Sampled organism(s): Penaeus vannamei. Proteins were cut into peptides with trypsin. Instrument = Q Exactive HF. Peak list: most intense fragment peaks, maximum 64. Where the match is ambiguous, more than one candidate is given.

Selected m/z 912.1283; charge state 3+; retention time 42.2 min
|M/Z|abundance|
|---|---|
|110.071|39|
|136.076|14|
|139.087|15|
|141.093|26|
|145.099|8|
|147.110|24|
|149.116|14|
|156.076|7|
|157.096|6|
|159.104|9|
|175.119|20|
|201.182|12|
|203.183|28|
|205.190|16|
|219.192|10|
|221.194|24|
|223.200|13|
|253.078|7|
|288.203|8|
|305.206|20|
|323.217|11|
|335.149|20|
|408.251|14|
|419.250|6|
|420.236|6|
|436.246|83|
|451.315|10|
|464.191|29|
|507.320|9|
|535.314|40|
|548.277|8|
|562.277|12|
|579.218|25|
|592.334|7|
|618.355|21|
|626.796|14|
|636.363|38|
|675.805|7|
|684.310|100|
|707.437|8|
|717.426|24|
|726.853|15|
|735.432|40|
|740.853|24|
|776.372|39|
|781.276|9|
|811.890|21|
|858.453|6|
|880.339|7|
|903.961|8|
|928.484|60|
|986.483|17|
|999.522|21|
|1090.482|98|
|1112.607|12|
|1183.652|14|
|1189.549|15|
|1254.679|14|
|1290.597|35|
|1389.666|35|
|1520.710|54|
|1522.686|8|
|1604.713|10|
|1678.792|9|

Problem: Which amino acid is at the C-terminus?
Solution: Residue: arginine (R).

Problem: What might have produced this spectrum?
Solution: (itraq8)-NFYQEHEDIAALAPAQTNELR (99%)

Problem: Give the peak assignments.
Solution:
110.071 → imm(H)
136.076 → imm(Y)
175.119 → y1
288.203 → y2
562.277 → b6++
626.796 → b7++
684.310 → b8++
740.853 → b9++
776.372 → b10++
811.890 → b11++
928.484 → y8
986.483 → b5
999.522 → y9
1112.607 → y10
1183.652 → y11
1254.679 → y12

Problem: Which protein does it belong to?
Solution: ATP-dependent RNA helicase DDX42 (C7M84_017605, A0A3R7P9C5), residues 198 to 218.